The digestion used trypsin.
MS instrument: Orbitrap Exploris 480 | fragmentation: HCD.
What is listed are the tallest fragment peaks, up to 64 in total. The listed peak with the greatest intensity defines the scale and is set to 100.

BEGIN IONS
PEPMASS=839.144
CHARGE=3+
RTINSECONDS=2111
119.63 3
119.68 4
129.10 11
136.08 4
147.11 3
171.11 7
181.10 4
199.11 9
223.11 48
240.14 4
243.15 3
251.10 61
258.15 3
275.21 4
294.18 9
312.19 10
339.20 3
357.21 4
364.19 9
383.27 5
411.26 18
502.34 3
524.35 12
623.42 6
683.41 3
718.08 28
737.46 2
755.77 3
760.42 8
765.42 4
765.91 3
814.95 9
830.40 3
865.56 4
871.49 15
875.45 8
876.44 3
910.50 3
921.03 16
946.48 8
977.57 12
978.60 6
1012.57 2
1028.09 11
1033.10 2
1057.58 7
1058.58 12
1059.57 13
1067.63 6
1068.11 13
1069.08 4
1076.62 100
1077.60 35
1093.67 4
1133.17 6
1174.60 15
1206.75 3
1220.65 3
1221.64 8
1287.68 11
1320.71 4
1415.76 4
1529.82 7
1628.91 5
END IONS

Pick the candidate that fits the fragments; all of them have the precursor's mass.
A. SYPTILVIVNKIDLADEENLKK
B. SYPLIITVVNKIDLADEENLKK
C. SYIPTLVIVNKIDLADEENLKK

C, which is SYIPTLVIVNKIDLADEENLKK.

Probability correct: 99%
Identified fragments:
mz,ion
129.10,y1-H2O
136.08,Y immonium
147.11,y1
181.10,int(PT-H2O)
199.11,int(PT)
223.11,a2
243.15,int(NK)
251.10,b2
275.21,y2
294.18,int(IPT-H2O)
312.19,int(IPT)
364.19,b3
411.26,int(PTLV)
502.34,y4
524.35,int(PTLVI)
623.42,int(PTLVIV)
718.08,y19^3+
755.77,y20^3+
760.42,y6
765.42,y13^2+
814.95,y14^2+
871.49,y15^2+
875.45,y7
921.03,y16^2+
946.48,y8
977.57,y17^2+
1028.09,y18^2+
1059.57,y9
1067.63,y19-H2O^2+
1068.11,y19-NH3^2+
1076.62,y19^2+
1133.17,y20^2+
1174.60,y10
1287.68,y11
1415.76,y12
1529.82,y13
1628.91,y14
Probable second peptide in the scan: VASVVYPLMQVNDIK, 2+, precursor 838.46. Ions: b2 171.11, b3 258.15, b4 357.21, y9 1057.58, y10 1220.65